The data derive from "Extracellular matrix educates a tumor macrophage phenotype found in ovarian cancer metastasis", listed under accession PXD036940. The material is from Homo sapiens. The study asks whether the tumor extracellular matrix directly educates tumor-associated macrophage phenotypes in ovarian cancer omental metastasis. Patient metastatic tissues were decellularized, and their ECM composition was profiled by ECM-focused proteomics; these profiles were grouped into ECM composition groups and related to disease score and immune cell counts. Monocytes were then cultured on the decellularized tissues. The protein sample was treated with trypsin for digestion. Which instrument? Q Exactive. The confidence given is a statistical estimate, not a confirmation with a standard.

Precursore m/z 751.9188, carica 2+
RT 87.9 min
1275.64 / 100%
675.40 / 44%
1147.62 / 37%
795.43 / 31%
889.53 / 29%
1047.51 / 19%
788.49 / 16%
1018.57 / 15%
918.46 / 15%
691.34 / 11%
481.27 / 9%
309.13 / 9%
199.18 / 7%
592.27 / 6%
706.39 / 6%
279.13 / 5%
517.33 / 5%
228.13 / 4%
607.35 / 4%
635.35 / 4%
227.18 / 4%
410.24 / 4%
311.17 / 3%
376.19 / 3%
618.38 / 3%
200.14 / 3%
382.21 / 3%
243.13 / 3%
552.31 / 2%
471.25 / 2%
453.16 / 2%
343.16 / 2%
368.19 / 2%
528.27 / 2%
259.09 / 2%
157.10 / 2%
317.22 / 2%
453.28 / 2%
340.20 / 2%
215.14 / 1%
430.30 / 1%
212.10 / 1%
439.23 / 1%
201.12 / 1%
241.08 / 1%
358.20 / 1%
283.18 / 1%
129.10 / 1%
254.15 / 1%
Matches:
  LLEEETLGTSLGLK (confidence 0.99)
Mods: none
Calculated mass: 1501.8239 Da
Error: -0.6 ppm
Intensity explained: 38%
Backbone bonds with an ion: 10 of 13
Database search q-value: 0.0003
Protein match: Torsin-1A-interacting protein 1 (TOR1AIP1, Q5JTV8)
Protein positions: 513-526
Termini: one end was not made by the enzyme
Stretches of unproven order: G12-K14
Peaks accounted for:
  129.10 y1-H2O+
  199.18 a2+
  227.18 b2+
  317.22 y3+
  430.30 y4+
  517.33 y5+
  618.38 y6+
  675.40 y7+
  788.49 y8+
  889.53 y9+
  1018.57 y10+
  1147.62 y11+